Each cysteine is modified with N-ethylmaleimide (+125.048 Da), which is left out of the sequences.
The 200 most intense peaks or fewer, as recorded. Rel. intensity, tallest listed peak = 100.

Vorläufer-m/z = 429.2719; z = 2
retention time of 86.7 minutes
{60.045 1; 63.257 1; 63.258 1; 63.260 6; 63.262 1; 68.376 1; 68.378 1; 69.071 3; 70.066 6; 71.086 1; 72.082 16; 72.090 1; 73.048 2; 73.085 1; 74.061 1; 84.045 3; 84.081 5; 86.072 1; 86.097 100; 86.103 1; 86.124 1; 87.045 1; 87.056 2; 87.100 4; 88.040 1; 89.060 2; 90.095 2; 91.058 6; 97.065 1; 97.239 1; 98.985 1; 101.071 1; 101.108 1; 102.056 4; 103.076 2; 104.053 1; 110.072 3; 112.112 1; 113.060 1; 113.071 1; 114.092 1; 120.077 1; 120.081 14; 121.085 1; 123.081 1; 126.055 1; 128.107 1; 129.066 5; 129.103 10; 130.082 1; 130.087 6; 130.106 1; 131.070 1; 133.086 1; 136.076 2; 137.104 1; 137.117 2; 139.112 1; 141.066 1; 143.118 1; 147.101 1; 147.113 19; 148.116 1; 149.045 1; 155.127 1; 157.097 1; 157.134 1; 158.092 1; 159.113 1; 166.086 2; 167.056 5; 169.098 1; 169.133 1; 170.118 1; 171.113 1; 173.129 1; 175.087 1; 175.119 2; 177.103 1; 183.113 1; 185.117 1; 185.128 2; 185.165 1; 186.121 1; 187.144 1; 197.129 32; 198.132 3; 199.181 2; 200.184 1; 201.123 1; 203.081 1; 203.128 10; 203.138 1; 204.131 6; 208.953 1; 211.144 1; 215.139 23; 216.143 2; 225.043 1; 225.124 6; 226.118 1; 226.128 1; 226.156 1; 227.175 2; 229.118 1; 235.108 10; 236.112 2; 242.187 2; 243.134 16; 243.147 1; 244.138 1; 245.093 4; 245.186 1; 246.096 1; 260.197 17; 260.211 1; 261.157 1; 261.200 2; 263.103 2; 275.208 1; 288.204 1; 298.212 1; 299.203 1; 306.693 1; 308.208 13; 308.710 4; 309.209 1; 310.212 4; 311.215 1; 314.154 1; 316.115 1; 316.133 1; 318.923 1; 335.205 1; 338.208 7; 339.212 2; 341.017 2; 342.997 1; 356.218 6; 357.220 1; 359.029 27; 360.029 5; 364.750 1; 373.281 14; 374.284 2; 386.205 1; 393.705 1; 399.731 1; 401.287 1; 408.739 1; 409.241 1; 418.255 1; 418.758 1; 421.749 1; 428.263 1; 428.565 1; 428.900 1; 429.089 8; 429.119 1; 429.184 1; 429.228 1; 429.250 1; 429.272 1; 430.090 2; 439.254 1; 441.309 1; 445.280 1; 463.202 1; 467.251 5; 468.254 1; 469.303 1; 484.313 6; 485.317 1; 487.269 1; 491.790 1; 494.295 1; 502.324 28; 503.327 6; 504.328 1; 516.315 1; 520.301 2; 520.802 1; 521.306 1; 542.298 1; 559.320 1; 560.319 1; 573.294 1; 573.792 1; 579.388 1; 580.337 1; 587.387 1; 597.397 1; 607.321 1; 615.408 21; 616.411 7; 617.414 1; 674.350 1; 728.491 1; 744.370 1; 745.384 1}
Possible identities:
1. EIIEILK - very strong, 98%
PTMs: none
Error: +2.7 ppm
Matched intensity: 55%
Bond coverage: 6 of 6
Observed mass: 856.529 Da
Residues the ladder does not order: none
Marked peaks: immonium E-18 at 84.045; immonium K-17 at 84.081; immonium L/I at 86.097; immonium K at 101.108; a1 at 102.056; y1-18 at 129.103; y1-17 at 130.087; y1-18+i at 130.106; y1 at 147.113; y1+i at 148.116; internal II-28 at 199.181; internal II-28+i at 200.184; a2 at 215.139; a2+i at 216.143; b2-18 at 225.124; b2-18+i at 226.128; internal II at 227.175; y2-18 at 242.187; b2 at 243.134; b2+i at 244.138; y2 at 260.197; y2+i at 261.200; y5-18(2+) at 299.203; y5(2+) at 308.208; y5(2+)+i at 308.710; y5(2+)+2i at 309.209; b3-18 at 338.208; b3-18+i at 339.212; b3 at 356.218; b3+i at 357.220; y6(2+) at 364.750; y3 at 373.281; y3+i at 374.284; prec(2+) at 429.272; b4-18 at 467.251; b4-18+i at 468.254; internal IIEI at 469.303; y4-18 at 484.313; y4-18+i at 485.317; y4 at 502.324; y4+i at 503.327; y4+2i at 504.328; b5-18 at 580.337; y5-18 at 597.397; y5 at 615.408; y5+i at 616.411; y5+2i at 617.414; y6 at 728.491

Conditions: The material is from Drosophila melanogaster. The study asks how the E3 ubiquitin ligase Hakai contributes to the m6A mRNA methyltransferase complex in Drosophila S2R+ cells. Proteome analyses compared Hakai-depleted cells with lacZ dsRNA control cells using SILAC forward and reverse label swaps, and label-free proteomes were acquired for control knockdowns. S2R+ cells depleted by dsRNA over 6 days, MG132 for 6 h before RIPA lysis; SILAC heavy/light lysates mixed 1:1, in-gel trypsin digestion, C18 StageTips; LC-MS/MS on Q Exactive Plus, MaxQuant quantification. Recorded for this sample: strain: S2R+; material: cells; silac mix: Hakai knockdown (heavy) vs lacZ control knockdown (light), forward. enzyme=trypsin. For these measurements the instrument was Q Exactive Plus and fragmentation was done by HCD.